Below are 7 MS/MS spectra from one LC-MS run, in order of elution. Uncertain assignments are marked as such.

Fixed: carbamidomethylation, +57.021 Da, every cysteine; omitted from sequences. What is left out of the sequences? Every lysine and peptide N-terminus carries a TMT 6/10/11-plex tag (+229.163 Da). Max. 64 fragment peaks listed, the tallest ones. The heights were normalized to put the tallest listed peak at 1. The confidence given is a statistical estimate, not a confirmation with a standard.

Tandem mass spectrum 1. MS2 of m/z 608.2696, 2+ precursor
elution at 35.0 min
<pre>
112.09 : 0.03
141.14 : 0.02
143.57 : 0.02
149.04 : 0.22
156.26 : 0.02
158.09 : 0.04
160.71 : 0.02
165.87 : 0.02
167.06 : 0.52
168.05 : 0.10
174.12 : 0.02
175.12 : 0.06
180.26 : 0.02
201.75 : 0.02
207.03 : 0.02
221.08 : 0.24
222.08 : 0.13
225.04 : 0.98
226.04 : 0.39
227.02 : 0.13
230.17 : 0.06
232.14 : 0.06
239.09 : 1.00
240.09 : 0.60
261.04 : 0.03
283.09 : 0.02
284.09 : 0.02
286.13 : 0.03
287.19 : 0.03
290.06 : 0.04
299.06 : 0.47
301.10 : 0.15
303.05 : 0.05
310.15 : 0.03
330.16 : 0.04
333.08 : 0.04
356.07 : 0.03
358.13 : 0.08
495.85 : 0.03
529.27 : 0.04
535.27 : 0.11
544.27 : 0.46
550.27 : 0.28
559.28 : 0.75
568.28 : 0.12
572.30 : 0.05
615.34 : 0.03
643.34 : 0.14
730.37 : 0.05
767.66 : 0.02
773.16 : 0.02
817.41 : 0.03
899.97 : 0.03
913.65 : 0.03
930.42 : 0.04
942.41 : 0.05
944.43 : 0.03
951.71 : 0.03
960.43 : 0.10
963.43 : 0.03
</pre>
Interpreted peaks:
* 112.09 = imm. R-NH3
* 158.09 = y1-NH3
* 175.12 = y1
* 230.17 = intact tag
* 232.14 = y2
* 287.19 = b1
* 559.28 = precursor-H3PO4(2+)
* 572.30 = b6
* 615.34 = a7
* 643.34 = b7
* 730.37 = b8
* 817.41 = b9
Top hit: GGGGGGASSS[+79.9663]GR (prob. 75%); else GGGGGGASS[+79.9663]SGR (prob. 15%)

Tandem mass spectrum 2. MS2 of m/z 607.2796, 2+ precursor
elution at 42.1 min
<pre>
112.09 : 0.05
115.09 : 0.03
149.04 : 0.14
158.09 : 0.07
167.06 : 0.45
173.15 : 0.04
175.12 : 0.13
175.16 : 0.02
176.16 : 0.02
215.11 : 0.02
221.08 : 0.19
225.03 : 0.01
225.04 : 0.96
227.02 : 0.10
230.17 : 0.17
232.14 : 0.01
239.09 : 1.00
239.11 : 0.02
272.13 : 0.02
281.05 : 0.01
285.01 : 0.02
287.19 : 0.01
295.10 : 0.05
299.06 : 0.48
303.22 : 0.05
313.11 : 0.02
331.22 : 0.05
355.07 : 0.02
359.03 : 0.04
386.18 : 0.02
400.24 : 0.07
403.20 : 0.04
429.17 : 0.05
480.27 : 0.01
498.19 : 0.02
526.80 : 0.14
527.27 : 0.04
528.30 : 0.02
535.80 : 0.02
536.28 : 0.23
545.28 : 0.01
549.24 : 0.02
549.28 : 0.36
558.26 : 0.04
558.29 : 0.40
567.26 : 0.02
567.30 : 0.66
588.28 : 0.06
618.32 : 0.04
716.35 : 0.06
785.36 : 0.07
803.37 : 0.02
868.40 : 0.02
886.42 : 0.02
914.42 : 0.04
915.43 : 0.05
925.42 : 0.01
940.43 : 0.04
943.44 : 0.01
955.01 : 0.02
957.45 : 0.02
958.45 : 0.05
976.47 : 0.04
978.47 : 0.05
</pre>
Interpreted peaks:
* 112.09 = imm. R-NH3
* 158.09 = y1-NH3
* 175.12 = y1
* 215.11 = y2-NH3
* 230.17 = intact tag
* 232.14 = y2
* 272.13 = y3-NH3
* 303.22 = a1
* 331.22 = b1
* 386.18 = y5-NH3
* 400.24 = b2-H3PO4
* 403.20 = y5
* 528.30 = b3-H3PO4
* 558.29 = precursor-H3PO4(2+)
* 588.28 = y7
* 716.35 = y8
* 785.36 = y9-H3PO4
Top hit: TS[+79.9663]QGQGGGGR (prob. 95%)

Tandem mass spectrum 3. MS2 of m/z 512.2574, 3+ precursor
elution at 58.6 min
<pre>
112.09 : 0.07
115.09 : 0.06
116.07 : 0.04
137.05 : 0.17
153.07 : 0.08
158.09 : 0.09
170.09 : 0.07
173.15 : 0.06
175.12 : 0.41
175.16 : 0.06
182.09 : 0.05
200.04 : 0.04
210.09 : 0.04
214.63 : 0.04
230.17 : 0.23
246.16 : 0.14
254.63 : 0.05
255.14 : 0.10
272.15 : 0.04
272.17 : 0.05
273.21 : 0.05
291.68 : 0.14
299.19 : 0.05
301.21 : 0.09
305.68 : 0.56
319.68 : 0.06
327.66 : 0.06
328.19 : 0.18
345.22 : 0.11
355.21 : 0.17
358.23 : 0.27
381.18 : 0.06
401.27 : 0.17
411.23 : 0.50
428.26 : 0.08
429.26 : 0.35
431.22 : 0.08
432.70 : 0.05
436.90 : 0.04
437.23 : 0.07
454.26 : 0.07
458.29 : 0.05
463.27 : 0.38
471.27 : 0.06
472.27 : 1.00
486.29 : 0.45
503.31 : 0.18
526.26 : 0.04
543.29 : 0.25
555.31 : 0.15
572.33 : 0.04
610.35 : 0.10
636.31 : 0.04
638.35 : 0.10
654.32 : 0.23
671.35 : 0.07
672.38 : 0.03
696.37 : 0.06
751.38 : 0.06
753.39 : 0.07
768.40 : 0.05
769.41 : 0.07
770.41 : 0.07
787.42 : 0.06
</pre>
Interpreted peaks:
* 112.09 = imm. R-NH3
* 158.09 = y1-NH3
* 175.12 = y1
* 214.63 = y4(2+)
* 230.17 = intact tag
* 272.15 = y5(2+)
* 358.23 = b1
* 401.27 = a2
* 411.23 = y4-NH3
* 428.26 = y4
* 429.26 = b2
* 526.26 = y5-NH3
* 543.29 = y5
Top hit: QAEVM[+15.9949]GMDPVGR (prob. 65%); else QAEVMGM[+15.9949]DPVGR (prob. 25%)

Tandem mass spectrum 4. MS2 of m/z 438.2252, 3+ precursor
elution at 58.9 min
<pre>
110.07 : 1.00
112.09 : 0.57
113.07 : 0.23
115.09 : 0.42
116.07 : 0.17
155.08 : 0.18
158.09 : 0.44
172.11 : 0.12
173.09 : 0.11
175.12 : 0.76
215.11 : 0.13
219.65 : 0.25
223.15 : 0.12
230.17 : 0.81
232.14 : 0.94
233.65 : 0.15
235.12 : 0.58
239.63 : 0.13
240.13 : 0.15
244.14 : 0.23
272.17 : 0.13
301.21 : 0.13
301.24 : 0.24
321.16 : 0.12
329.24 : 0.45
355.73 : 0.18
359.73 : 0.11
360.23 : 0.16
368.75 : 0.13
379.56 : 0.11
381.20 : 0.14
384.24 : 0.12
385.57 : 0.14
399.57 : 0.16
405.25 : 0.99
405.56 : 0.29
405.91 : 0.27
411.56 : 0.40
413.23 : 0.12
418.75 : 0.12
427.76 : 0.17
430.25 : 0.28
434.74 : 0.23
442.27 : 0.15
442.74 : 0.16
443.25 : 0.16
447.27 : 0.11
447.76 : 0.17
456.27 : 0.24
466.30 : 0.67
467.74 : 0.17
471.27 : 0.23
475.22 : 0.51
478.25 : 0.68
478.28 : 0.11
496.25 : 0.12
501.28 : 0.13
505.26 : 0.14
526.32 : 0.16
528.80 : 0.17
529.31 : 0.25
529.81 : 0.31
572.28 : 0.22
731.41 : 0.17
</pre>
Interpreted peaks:
* 112.09 = imm. R-NH3
* 158.09 = y1-NH3
* 175.12 = y1
* 215.11 = y2-NH3
* 230.17 = intact tag
* 232.14 = y2
* 301.21 = b1
* 405.56 = precursor-H3PO4(3+)
* 430.25 = b2
* 442.74 = b7-H3PO4(2+)
* 471.27 = y5-H3PO4
* 501.28 = b3
Top hit: AEASRAS[+79.9663]VGR (prob. 75%); else AEAS[+79.9663]RASVGR (prob. 25%)

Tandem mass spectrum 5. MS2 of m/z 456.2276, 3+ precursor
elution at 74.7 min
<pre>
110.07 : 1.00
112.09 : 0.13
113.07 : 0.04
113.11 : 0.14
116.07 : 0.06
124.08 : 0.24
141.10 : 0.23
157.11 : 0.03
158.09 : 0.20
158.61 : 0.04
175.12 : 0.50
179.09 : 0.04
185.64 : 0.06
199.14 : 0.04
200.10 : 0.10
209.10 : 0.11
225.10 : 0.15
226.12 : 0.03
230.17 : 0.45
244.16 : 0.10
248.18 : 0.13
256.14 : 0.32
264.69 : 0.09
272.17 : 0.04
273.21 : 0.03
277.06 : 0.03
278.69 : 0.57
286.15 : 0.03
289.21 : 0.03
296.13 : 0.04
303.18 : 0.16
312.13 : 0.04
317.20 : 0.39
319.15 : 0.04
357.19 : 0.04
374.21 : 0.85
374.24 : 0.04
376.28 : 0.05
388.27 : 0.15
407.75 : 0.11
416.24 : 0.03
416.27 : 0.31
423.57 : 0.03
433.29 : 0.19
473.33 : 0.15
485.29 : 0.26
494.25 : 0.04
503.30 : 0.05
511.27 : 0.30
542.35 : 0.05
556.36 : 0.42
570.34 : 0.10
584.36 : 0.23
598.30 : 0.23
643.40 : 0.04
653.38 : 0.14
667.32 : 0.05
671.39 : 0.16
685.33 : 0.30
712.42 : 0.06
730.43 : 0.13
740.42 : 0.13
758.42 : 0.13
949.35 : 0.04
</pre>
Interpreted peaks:
* 110.07 = imm. H
* 112.09 = imm. R-NH3
* 157.11 = y1-H2O
* 158.09 = y1-NH3
* 175.12 = y1
* 200.10 = internal AQ
* 209.10 = internal HA
* 225.10 = internal SH
* 230.17 = intact tag
* 256.14 = y4(2+)
* 286.15 = y2-NH3
* 289.21 = a1
* 296.13 = internal SHA
* 303.18 = y2
* 312.13 = internal SSH
* 317.20 = b1
* 357.19 = y3-NH3
* 374.21 = y3
* 388.27 = a2
* 416.27 = b2
* 423.57 = precursor-H3PO4(3+)
* 485.29 = b3-H3PO4
* 494.25 = y4-NH3
* 511.27 = y4
* 584.36 = b4-H3PO4
* 598.30 = y5
* 667.32 = y6-H2O
* 671.39 = b5-H3PO4
* 685.33 = y6
* 758.42 = b6-H3PO4
Top hit: SVS[+79.9663]VSSHAQR (prob. 75%); else SVSVS[+79.9663]SHAQR (prob. 20%)

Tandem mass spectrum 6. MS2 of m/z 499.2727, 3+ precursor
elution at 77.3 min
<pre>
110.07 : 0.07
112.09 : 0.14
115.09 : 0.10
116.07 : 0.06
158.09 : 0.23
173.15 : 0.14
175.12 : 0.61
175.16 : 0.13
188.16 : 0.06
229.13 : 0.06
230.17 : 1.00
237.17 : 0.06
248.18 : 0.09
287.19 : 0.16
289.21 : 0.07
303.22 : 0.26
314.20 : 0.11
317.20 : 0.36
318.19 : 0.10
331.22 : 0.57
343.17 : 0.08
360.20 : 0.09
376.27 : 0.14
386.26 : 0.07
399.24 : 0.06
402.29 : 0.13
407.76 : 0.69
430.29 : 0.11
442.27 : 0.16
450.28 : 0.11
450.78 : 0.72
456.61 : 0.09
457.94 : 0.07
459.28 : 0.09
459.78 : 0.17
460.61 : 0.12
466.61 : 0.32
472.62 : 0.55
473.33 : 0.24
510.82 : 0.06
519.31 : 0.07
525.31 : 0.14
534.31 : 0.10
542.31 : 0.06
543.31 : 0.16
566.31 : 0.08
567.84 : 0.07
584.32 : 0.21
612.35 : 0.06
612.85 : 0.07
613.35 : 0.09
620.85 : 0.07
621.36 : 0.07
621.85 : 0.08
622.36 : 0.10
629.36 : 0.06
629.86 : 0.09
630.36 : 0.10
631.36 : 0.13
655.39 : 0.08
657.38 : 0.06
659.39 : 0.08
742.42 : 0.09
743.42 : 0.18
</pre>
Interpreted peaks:
* 112.09 = imm. R-NH3
* 158.09 = y1-NH3
* 175.12 = y1
* 229.13 = y2-NH3
* 230.17 = intact tag
* 303.22 = a1
* 331.22 = b1
* 343.17 = y4-NH3
* 360.20 = y4
* 399.24 = y6-NH3(2+)
* 407.76 = y6(2+)
* 442.27 = y7-H3PO4(2+)
* 466.61 = precursor-H3PO4(3+)
* 534.31 = y9-H3PO4(2+)
* 584.32 = b4-H3PO4
* 612.35 = b9-H3PO4(2+)
* 612.85 = b9-H3PO4(2+) iso1
* 613.35 = b9-H3PO4(2+) iso2
Top hit: TPSS[+79.9663]PKGGAR (prob. 95%)

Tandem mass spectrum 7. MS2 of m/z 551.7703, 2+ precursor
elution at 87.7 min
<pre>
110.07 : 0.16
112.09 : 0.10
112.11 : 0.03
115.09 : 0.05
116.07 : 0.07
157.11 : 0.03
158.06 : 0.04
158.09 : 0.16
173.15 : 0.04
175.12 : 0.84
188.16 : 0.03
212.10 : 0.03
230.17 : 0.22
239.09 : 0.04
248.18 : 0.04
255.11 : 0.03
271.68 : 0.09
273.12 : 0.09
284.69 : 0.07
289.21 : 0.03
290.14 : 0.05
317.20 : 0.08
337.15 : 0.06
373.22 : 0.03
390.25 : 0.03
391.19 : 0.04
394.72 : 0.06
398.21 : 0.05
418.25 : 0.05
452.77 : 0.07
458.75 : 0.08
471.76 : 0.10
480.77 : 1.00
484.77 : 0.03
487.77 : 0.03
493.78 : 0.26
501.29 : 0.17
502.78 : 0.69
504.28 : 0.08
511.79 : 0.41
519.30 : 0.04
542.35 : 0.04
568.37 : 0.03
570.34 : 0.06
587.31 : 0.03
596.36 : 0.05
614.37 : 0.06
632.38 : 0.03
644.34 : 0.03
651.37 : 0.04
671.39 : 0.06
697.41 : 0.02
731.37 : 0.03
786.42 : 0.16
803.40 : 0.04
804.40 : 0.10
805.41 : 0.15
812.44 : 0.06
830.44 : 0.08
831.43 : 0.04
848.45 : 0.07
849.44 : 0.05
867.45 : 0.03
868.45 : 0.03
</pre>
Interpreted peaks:
* 112.09 = imm. R-NH3
* 157.11 = y1-H2O
* 158.09 = y1-NH3
* 175.12 = y1
* 230.17 = intact tag
* 273.12 = y2-NH3
* 289.21 = a1
* 290.14 = y2
* 317.20 = b1
* 390.25 = a2
* 391.19 = y3
* 418.25 = b2
* 501.29 = b3-H3PO4
* 502.78 = precursor-H3PO4(2+)
* 504.28 = y4
* 587.31 = y5-H3PO4
* 614.37 = b4-H3PO4
* 830.44 = b6-H3PO4
Top hit: STT[+79.9663]LTDR (prob. 95%)

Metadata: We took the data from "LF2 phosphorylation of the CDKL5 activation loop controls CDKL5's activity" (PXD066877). Origin (species): Chlamydomonas reinhardtii. Experimental condition: method: TMT 6-plex, Q Exactive Plus. Digested with trypsin. Dissociation method: HCD.